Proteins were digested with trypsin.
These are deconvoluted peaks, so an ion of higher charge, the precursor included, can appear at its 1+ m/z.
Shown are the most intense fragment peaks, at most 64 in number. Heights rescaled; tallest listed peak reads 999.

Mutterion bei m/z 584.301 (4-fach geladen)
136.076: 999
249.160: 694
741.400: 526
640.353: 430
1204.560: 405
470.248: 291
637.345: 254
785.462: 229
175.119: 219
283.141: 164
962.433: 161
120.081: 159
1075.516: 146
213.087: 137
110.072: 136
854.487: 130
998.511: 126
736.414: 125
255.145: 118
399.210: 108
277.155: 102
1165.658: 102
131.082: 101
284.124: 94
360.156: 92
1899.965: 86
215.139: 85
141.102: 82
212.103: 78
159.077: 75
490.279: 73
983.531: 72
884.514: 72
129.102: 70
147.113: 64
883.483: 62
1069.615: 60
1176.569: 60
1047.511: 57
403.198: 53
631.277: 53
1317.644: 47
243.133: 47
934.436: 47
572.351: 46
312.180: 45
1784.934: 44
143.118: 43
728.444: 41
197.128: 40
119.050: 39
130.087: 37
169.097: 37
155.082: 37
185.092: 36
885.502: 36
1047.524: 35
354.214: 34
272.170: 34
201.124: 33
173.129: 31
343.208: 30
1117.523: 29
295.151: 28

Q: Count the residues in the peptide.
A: The peptide is 21 residues long.

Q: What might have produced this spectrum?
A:
* YISADNSRPSFLEITGIASHR (0.99)

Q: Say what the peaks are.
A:
  136.076 Imm-Y
  249.160 a2
  741.400 y7
  640.353 y6
  470.248 y4
  175.119 y1
  120.081 Imm-F
  110.072 Imm-H
  854.487 y8
  399.210 y3
  277.155 b2
  131.082 int SA-CO
  1899.965 y17
  215.139 int IT
  159.077 int SA
  983.531 y9
  243.133 int LE
  312.180 y2
  1784.934 y16
  197.128 int IT-H2O
  185.092 int PS
  201.124 int IS
  173.129 int IS-CO
  295.151 y2-NH3